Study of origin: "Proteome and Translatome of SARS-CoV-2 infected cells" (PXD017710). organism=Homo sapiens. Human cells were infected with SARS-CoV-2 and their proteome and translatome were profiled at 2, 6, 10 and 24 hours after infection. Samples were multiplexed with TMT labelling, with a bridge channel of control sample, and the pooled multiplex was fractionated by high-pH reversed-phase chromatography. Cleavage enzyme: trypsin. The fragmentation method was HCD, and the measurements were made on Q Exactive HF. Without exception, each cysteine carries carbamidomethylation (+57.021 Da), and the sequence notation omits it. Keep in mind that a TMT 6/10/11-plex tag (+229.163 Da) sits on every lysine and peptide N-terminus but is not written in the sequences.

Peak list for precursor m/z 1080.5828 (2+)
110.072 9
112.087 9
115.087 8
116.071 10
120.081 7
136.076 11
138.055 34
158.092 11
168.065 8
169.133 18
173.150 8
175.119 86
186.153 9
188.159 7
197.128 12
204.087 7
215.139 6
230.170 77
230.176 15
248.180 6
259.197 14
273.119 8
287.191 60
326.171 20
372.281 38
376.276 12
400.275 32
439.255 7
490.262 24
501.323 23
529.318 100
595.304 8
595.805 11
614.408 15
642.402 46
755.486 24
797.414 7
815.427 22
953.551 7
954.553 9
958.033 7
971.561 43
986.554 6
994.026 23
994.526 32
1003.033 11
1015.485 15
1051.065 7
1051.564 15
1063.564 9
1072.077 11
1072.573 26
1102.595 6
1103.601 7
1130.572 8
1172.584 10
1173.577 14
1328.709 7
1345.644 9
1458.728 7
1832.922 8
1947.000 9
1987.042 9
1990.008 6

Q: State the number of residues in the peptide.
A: A total of 17 residues.

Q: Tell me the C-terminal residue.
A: R (arginine).

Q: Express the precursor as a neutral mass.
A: 2159.151 Da; that is (m/z − 1.00728) times 2.

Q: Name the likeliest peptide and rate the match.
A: GIEILTDMSRPVELSDR
ID confidence: almost certain

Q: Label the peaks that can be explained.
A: 175.12 -> y(1) | 490.26 -> y(4) | 815.43 -> y(7) | 595.30 -> y(10)++ | 287.19 -> b(1) | 400.28 -> b(2) | 529.32 -> b(3) | 642.40 -> b(4) | 755.49 -> b(5) | 971.56 -> b(7) | 1102.60 -> b(8) | 158.09 -> y(1)-NH3 | 273.12 -> y(2)-NH3 | 797.41 -> y(7)-H2O | 953.55 -> b(7)-H2O | 1328.71 -> b(10)-NH3 | 259.20 -> a(1) | 372.28 -> a(2) | 501.32 -> a(3) | 614.41 -> a(4) | 1072.08 -> precursor-NH3++ | 169.13 -> int. PV-CO | 197.13 -> int. PV | 215.14 -> int. LT | 326.17 -> int. PVE | 439.26 -> int. PVEL | 112.09 -> imm. R-NH3 | 230.17 -> intact tag | 595.81 -> y(10)++ 13C | 1072.57 -> precursor-NH3++ 13C | 1103.60 -> b(8) 13C

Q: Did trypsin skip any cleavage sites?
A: Missed cleavages: none.

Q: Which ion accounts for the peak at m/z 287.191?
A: The signal at m/z 287.191 corresponds to b(1), namely the first residue (G), charge 1+.

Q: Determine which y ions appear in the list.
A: y1, y4, y7 and y10.